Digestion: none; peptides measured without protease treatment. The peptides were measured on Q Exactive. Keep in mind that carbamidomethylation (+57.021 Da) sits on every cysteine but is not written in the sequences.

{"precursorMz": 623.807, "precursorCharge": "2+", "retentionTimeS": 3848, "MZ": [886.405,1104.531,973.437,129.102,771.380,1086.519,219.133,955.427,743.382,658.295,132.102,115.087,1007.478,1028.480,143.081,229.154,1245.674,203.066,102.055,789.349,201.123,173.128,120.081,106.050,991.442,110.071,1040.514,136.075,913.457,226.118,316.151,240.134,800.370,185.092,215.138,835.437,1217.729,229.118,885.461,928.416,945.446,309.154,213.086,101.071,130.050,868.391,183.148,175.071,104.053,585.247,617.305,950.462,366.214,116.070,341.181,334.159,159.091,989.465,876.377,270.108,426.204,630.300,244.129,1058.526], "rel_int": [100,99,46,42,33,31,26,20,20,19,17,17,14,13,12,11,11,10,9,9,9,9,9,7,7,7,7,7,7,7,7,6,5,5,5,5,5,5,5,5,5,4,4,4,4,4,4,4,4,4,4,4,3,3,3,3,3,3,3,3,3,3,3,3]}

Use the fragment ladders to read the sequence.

The precursor at m/z 623.807, charge 2+, has a neutral mass of 1245.599 Da.

Starting from water plus a proton (19.018), the y series reads from the C-terminus:
y1 132.102: +113.084 = L/I
y2 219.133: +87.031 = S
y3 334.159: +115.026 = D
y(n) 835.437: +501.278 = an unassigned stretch
y(n) 950.462: +115.025 = D
y(n) 1007.478: +57.016 = G
y(n) 1104.531: +97.053 = P
Remaining mass between the last y ion and MH+: 142.08 = maybe A + A

We read the b series from the N-terminus, starting from a proton (1.007):
b2 143.081: +142.074 = maybe A + A
b3 240.134: +97.053 = P
b(n) 800.370: +560.236 = an unassigned stretch
b(n) 913.457: +113.087 = L/I
b(n) 1028.480: +115.023 = D
From the last b ion up to MH+ less water: 200.12 = a gap consistent with L/I + S, or T + V

Between the cleavages of b 800.370 and y 835.437, by the precursor mass: 388.19 = an unassigned stretch

From these steps alone: [142.074]PGD[388.19]LDSL. I and L are not distinguished.

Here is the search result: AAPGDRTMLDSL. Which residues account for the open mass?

The gap of 142.074 is AA, calculated 142.074.
The gap of 388.19 is RTM, calculated 388.189.
The peptide's calculated mass is 1245.602 Da.

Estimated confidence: 0.99
Matched peaks: 104.053 M immonium; 115.087 a2; 132.102 y1; 143.081 b2; 201.123 y2-H2O; 219.133 y2; 226.118 internal APG; 240.134 b3; 270.108 internal PGD; 316.151 y3-H2O; 334.159 y3; 658.295 internal PGDRTM; 800.370 b8; 835.437 y7; 885.461 a9; 913.457 b9; 950.462 y8; 989.465 y9-H2O; 1007.478 y9; 1028.480 b10; 1086.519 y10-H2O; 1104.531 y10